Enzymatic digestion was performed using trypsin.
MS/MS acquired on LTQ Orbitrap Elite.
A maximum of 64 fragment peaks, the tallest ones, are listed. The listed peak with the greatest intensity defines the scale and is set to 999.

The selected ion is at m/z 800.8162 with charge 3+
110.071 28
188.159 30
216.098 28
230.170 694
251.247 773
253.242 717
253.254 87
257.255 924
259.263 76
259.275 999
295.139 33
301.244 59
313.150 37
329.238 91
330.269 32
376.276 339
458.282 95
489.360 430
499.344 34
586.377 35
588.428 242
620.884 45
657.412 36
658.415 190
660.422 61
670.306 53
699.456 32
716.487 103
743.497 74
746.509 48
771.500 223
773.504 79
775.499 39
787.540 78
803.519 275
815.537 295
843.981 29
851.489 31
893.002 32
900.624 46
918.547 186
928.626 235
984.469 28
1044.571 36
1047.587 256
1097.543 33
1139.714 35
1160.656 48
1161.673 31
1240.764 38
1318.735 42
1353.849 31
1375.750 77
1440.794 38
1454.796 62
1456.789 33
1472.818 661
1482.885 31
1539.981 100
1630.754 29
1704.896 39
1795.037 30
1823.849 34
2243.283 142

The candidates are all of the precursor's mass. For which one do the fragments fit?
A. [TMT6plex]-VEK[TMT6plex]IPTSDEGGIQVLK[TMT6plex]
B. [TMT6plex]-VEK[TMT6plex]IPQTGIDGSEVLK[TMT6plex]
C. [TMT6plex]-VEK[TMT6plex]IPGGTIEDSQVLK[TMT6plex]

[TMT6plex]-VEK[TMT6plex]IPGGTIEDSQVLK[TMT6plex], candidate C. Matched b and y fragment ions: 10 for A, 9 for B and 20 for C.

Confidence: confident, 99%
Peak assignments:
internal GGT	216.098
cleaved tag	230.170
a(1)	301.244
internal PGGT	313.150
b(1)	329.238
y(1)	376.276
b(2)	458.282
y(2)	489.360
y(3)	588.428
b(8)++	620.884
y(4)-NH3	699.456
y(4)	716.487
a(3)	787.540
y(5)	803.519
b(3)	815.537
a(4)	900.624
y(6)	918.547
b(4)	928.626
y(7)	1047.587
b(7)	1139.714
y(8)	1160.656
b(8)	1240.764
y(10)	1318.735
b(9)	1353.849
y(11)	1375.750
y(12)-H2O	1454.796
y(12)	1472.818
b(10)	1482.885